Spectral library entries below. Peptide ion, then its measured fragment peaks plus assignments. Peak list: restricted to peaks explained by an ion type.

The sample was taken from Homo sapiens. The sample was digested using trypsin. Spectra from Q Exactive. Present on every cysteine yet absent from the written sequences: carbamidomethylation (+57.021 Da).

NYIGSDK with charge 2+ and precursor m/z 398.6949
129.102  75.7 "y1-H2O"
130.087  16.4 "y1-NH3"
136.076  69.0 "immonium Y"
147.113  28.4 "y1"
240.134  9.1 "int(IGS-H2O)"
250.119  100.0 "a2"
258.144  9.0 "int(IGS)"
261.087  3.6 "b2-NH3"
262.139  15.4 "y2"
278.116  15.9 "b2"
349.171  12.0 "y3"
373.171  3.8 "int(IGSD)"
388.183  13.8 "y4-H2O"
406.193  90.1 "y4"
519.277  62.4 "y5"
665.317  3.8 "y6-NH3"
682.340  3.9 "y6"
Match probability: 0.99